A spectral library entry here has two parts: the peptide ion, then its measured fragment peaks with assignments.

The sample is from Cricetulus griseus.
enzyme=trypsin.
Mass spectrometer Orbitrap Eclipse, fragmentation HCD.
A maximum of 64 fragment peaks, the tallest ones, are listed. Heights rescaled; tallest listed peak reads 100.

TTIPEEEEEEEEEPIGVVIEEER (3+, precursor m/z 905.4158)
m/z 203.102 intensité 10 = b2
m/z 211.144 intensité 10 = internal IP
m/z 225.098 intensité 31
m/z 227.102 intensité 8 = internal PE
m/z 241.082 intensité 13 = internal EE-H2O
m/z 258.143 intensité 7
m/z 259.092 intensité 23 = internal EE
m/z 268.166 intensité 19 = internal PIG
m/z 298.176 intensité 25 = b3-H2O
m/z 304.162 intensité 10 = y2
m/z 339.238 intensité 9
m/z 353.157 intensité 7
m/z 356.145 intensité 9 = internal PEE
m/z 367.234 intensité 8 = internal PIGV
m/z 370.124 intensité 8
m/z 388.138 intensité 10
m/z 389.237 intensité 9
m/z 433.202 intensité 9 = y3
m/z 485.186 intensité 12 = internal PEEE
m/z 500.223 intensité 13
m/z 562.244 intensité 24 = y4
m/z 570.814 intensité 34 = y10²⁺
m/z 613.303 intensité 15
m/z 614.317 intensité 7
m/z 620.330 intensité 8
m/z 620.831 intensité 9
m/z 675.329 intensité 40 = y5
m/z 743.269 intensité 13 = internal PEEEEE
m/z 774.397 intensité 57 = y6
m/z 784.413 intensité 7
m/z 784.911 intensité 10
m/z 833.389 intensité 14
m/z 834.393 intensité 18
m/z 872.295 intensité 10
m/z 873.489 intensité 15
m/z 874.474 intensité 9
m/z 896.479 intensité 46
m/z 930.486 intensité 88 = y8
m/z 976.569 intensité 19
m/z 977.574 intensité 20
m/z 1001.355 intensité 16
m/z 1040.437 intensité 6 = b9-H2O
m/z 1043.567 intensité 18 = y9
m/z 1044.557 intensité 12
m/z 1130.394 intensité 18
m/z 1140.625 intensité 100 = y10
m/z 1169.481 intensité 8 = b10-H2O
m/z 1187.497 intensité 7 = b10
m/z 1196.645 intensité 13
m/z 1197.657 intensité 31
m/z 1202.627 intensité 9
m/z 1258.668 intensité 9
m/z 1259.408 intensité 20
m/z 1260.444 intensité 11
m/z 1269.662 intensité 10 = y11
m/z 1310.758 intensité 13
m/z 1421.733 intensité 7
m/z 1457.820 intensité 15
m/z 1556.618 intensité 8 = b13-H2O
m/z 1568.820 intensité 12
m/z 1574.593 intensité 10
m/z 1575.634 intensité 8
m/z 1585.868 intensité 15
m/z 1672.902 intensité 11
Reliability: secure

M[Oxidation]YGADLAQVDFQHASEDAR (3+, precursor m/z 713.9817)
m/z 171.112 intensité 15
m/z 175.119 intensité 14 = y1
m/z 199.107 intensité 19
m/z 200.102 intensité 12 = internal AQ
m/z 201.123 intensité 13 = internal DL-CO
m/z 215.139 intensité 9
m/z 219.112 intensité 30
m/z 227.102 intensité 21
m/z 229.117 intensité 9 = internal DL
m/z 244.094 intensité 12 = internal GAD
m/z 244.164 intensité 11
m/z 246.155 intensité 100 = y2
m/z 246.180 intensité 10
m/z 283.110 intensité 83 = a2
m/z 309.089 intensité 16
m/z 311.104 intensité 36 = b2
m/z 323.208 intensité 15
m/z 328.151 intensité 12
m/z 368.128 intensité 17 = b3
m/z 393.180 intensité 12 = y7²⁺
m/z 427.215 intensité 13
m/z 431.213 intensité 10
m/z 472.278 intensité 36
m/z 530.748 intensité 11 = y9²⁺
m/z 566.366 intensité 23
m/z 577.254 intensité 28 = y5
m/z 588.261 intensité 16 = y10²⁺
m/z 615.339 intensité 13
m/z 637.792 intensité 17 = y11²⁺
m/z 648.294 intensité 35 = y6
m/z 660.336 intensité 9
m/z 668.299 intensité 23
m/z 680.000 intensité 13
m/z 680.325 intensité 20
m/z 692.663 intensité 20
m/z 692.818 intensité 10 = y12-H2O²⁺
m/z 692.976 intensité 23
m/z 701.817 intensité 19 = y12²⁺
m/z 705.356 intensité 9
m/z 737.336 intensité 51 = y13²⁺
m/z 738.326 intensité 9
m/z 785.350 intensité 52 = y7
m/z 793.875 intensité 24 = y14²⁺
m/z 811.461 intensité 13
m/z 834.387 intensité 12
m/z 851.407 intensité 26 = y15²⁺
m/z 851.890 intensité 16
m/z 856.909 intensité 13
m/z 886.918 intensité 13 = y16²⁺
m/z 906.928 intensité 14
m/z 913.394 intensité 20 = y8
m/z 915.421 intensité 47 = y17²⁺
m/z 939.528 intensité 12
m/z 940.452 intensité 10
m/z 986.523 intensité 9
m/z 996.954 intensité 12 = y18²⁺
m/z 997.472 intensité 12
m/z 1002.459 intensité 11
m/z 1060.475 intensité 23 = y9
m/z 1175.505 intensité 52 = y10
m/z 1253.596 intensité 9
m/z 1274.571 intensité 31 = y11
m/z 1402.639 intensité 14 = y12
m/z 1473.671 intensité 12 = y13
Reliability: secure

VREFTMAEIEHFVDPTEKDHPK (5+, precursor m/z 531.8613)
m/z 187.144 intensité 21
m/z 199.144 intensité 10
m/z 201.086 intensité 17
m/z 201.123 intensité 65
m/z 215.139 intensité 21
m/z 229.117 intensité 16
m/z 239.151 intensité 10 = b2-NH3
m/z 244.166 intensité 46 = y2
m/z 252.649 intensité 21
m/z 294.169 intensité 13
m/z 300.193 intensité 16
m/z 303.175 intensité 22
m/z 335.687 intensité 18
m/z 346.185 intensité 9
m/z 381.229 intensité 9 = y3
m/z 385.222 intensité 14 = b3
m/z 417.217 intensité 16
m/z 431.749 intensité 9
m/z 433.215 intensité 15
m/z 443.199 intensité 10
m/z 450.243 intensité 17
m/z 467.243 intensité 26 = y8-H2O²⁺
m/z 476.248 intensité 100 = y8²⁺
m/z 490.248 intensité 54
m/z 499.229 intensité 10 = internal HFVD
m/z 500.249 intensité 9
m/z 504.293 intensité 16
m/z 518.270 intensité 41
m/z 520.488 intensité 9
m/z 522.788 intensité 10
m/z 538.299 intensité 9
m/z 555.306 intensité 10
m/z 589.315 intensité 26
m/z 590.310 intensité 13
m/z 605.342 intensité 11 = a5
m/z 607.636 intensité 10 = y15³⁺
m/z 615.322 intensité 27 = b5-H2O
m/z 631.313 intensité 32 = y16³⁺
m/z 632.332 intensité 12
m/z 633.332 intensité 64 = b5
m/z 634.352 intensité 46
m/z 657.342 intensité 15
m/z 675.317 intensité 9
m/z 708.335 intensité 14 = internal PTEKDH
m/z 719.342 intensité 17
m/z 725.359 intensité 17 = y12²⁺
m/z 726.353 intensité 13
m/z 727.346 intensité 12
m/z 736.360 intensité 9 = y6-NH3
m/z 741.340 intensité 11
m/z 753.392 intensité 15 = y6
m/z 754.370 intensité 10
m/z 763.412 intensité 49
m/z 764.395 intensité 24
m/z 789.882 intensité 9 = y13²⁺
m/z 790.382 intensité 16 = y13²⁺ isotope
m/z 811.471 intensité 12
m/z 854.425 intensité 10 = y7
m/z 862.480 intensité 87
m/z 870.396 intensité 10
m/z 911.445 intensité 12
m/z 941.435 intensité 37
m/z 946.968 intensité 14
m/z 951.478 intensité 17 = y8
Reliability: secure

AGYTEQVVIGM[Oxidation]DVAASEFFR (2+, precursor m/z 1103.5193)
m/z 169.134 intensité 10
m/z 175.119 intensité 15 = y1
m/z 197.128 intensité 8
m/z 359.158 intensité 15 = internal TEQ
m/z 375.164 intensité 9 = b4-H2O
m/z 443.246 intensité 14
m/z 447.222 intensité 7
m/z 458.223 intensité 11 = internal TEQV
m/z 469.257 intensité 14 = y3
m/z 504.208 intensité 13 = b5-H2O
m/z 522.220 intensité 15 = b5
m/z 598.295 intensité 10 = y4
m/z 636.300 intensité 11
m/z 650.278 intensité 12 = b6
m/z 685.338 intensité 22 = y5
m/z 686.333 intensité 8
m/z 704.318 intensité 8
m/z 721.356 intensité 9 = a7
m/z 731.340 intensité 10 = b7-H2O
m/z 732.332 intensité 7 = b7-NH3
m/z 749.337 intensité 39 = b7
m/z 756.362 intensité 24 = y6
m/z 757.378 intensité 8
m/z 827.401 intensité 23 = y7
m/z 830.415 intensité 14 = b8-H2O
m/z 831.391 intensité 7 = b8-NH3
m/z 848.411 intensité 27 = b8
m/z 862.423 intensité 12
m/z 863.393 intensité 10
m/z 926.463 intensité 20 = y8
m/z 961.502 intensité 14 = b9
m/z 988.549 intensité 11
m/z 1018.503 intensité 9 = b10
m/z 1041.501 intensité 21 = y9
m/z 1124.538 intensité 11 = y10-CH4SO
m/z 1147.666 intensité 8
m/z 1181.556 intensité 60 = y11-CH4SO
m/z 1188.542 intensité 13 = y10
m/z 1207.541 intensité 9
m/z 1229.555 intensité 37
m/z 1230.558 intensité 39
m/z 1231.577 intensité 15
m/z 1245.558 intensité 100 = y11
m/z 1294.642 intensité 36 = y12-CH4SO
m/z 1342.654 intensité 20
m/z 1343.664 intensité 29
m/z 1344.648 intensité 12
m/z 1358.640 intensité 56 = y12
m/z 1393.712 intensité 40 = y13-CH4SO
m/z 1431.694 intensité 8
m/z 1432.659 intensité 11 = b14-H2O
m/z 1433.658 intensité 12 = b14-NH3
m/z 1436.734 intensité 13
m/z 1441.718 intensité 12
m/z 1442.719 intensité 33
m/z 1457.713 intensité 58 = y13
m/z 1492.804 intensité 8
m/z 1541.795 intensité 11
m/z 1546.758 intensité 11
m/z 1556.791 intensité 23 = y14
m/z 1580.688 intensité 12
m/z 1621.844 intensité 9
m/z 1674.832 intensité 9
m/z 1693.794 intensité 12
Reliability: secure

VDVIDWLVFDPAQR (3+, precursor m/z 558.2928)
m/z 159.092 intensité 6 = immonium W
m/z 167.493 intensité 2
m/z 169.096 intensité 4 = internal PA
m/z 175.119 intensité 4 = y1
m/z 185.164 intensité 3
m/z 187.108 intensité 3 = a2
m/z 203.121 intensité 8
m/z 215.103 intensité 10 = b2
m/z 217.098 intensité 3
m/z 219.150 intensité 4
m/z 231.116 intensité 8
m/z 233.148 intensité 3
m/z 236.137 intensité 16 = y4²⁺
m/z 263.101 intensité 3 = internal FD
m/z 271.414 intensité 2
m/z 274.120 intensité 3 = internal DW-CO
m/z 284.149 intensité 3
m/z 286.149 intensité 3 = y2-NH3
m/z 300.172 intensité 3 = internal WL
m/z 302.114 intensité 7 = internal DW
m/z 314.172 intensité 7 = b3
m/z 328.186 intensité 4 = internal DVI
m/z 374.215 intensité 3 = y3
m/z 415.197 intensité 8 = internal IDW
m/z 427.166 intensité 3
m/z 442.211 intensité 3
m/z 443.213 intensité 7 = internal DVID
m/z 454.240 intensité 5 = y4-NH3
m/z 471.266 intensité 100 = y4
m/z 514.267 intensité 7 = internal VIDW
m/z 516.202 intensité 3
m/z 542.285 intensité 5 = b5
m/z 555.292 intensité 3
m/z 586.292 intensité 11 = y5
m/z 615.274 intensité 5
m/z 624.308 intensité 3
m/z 629.291 intensité 6
m/z 651.766 intensité 3
m/z 668.377 intensité 3
m/z 700.362 intensité 3 = a6
m/z 728.356 intensité 12 = b6
m/z 733.364 intensité 32 = y6
m/z 771.379 intensité 4
m/z 832.428 intensité 20 = y7
m/z 841.447 intensité 8 = b7
m/z 884.486 intensité 3
m/z 994.414 intensité 3
m/z 1215.497 intensité 3
m/z 1242.617 intensité 3
m/z 1540.877 intensité 3
Reliability: secure

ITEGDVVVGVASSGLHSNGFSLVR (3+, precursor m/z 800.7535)
m/z 173.092 intensité 14
m/z 175.119 intensité 14 = y1
m/z 187.144 intensité 53 = a2
m/z 197.129 intensité 31 = b2-H2O
m/z 203.101 intensité 8 = internal TE-CO
m/z 215.138 intensité 35 = b2
m/z 231.098 intensité 11 = internal TE
m/z 256.165 intensité 10 = internal VVG
m/z 302.099 intensité 11 = internal EGD
m/z 326.170 intensité 12 = b3-H2O
m/z 355.163 intensité 8
m/z 371.193 intensité 12 = internal GDVV
m/z 401.167 intensité 9 = internal EGDV
m/z 403.144 intensité 22 = internal TEGD
m/z 484.203 intensité 9
m/z 500.232 intensité 12
m/z 502.212 intensité 17
m/z 508.768 intensité 11 = y9²⁺
m/z 516.229 intensité 17 = b5
m/z 570.276 intensité 10
m/z 583.272 intensité 9
m/z 597.282 intensité 10 = b6-H2O
m/z 601.282 intensité 14
m/z 615.296 intensité 11 = b6
m/z 637.343 intensité 10 = y12²⁺
m/z 678.386 intensité 9 = y6
m/z 680.852 intensité 21 = y13²⁺
m/z 696.357 intensité 10 = b7-H2O
m/z 706.444 intensité 11
m/z 714.364 intensité 8 = b7
m/z 716.367 intensité 49 = y14²⁺
m/z 757.388 intensité 9 = y15-NH3²⁺
m/z 765.909 intensité 21 = y15²⁺
m/z 785.408 intensité 9 = y16-H2O²⁺
m/z 785.899 intensité 8 = y16-NH3²⁺
m/z 792.437 intensité 9 = y7
m/z 794.414 intensité 90 = y16²⁺
m/z 794.915 intensité 100 = y16²⁺ isotope
m/z 834.942 intensité 10 = y17-H2O²⁺
m/z 835.453 intensité 13
m/z 843.949 intensité 97 = y17²⁺
m/z 879.467 intensité 41 = y8
m/z 893.484 intensité 71 = y18²⁺
m/z 943.013 intensité 16 = y19²⁺
m/z 1001.027 intensité 8
m/z 1016.523 intensité 36 = y9
m/z 1029.041 intensité 32 = y21²⁺
m/z 1057.561 intensité 11
m/z 1085.057 intensité 11 = y22-NH3²⁺
m/z 1093.562 intensité 29 = y22²⁺
m/z 1144.090 intensité 17 = y23²⁺
m/z 1144.575 intensité 22
m/z 1179.661 intensité 14
m/z 1180.664 intensité 23
m/z 1186.636 intensité 17 = y11
m/z 1273.661 intensité 20 = y12
m/z 1360.677 intensité 26 = y13
m/z 1361.702 intensité 19
m/z 1431.734 intensité 35 = y14
m/z 1467.807 intensité 8
m/z 1587.827 intensité 20 = y16
m/z 1588.820 intensité 25 = y16 isotope
m/z 1686.877 intensité 10 = y17
m/z 1687.916 intensité 8
Reliability: secure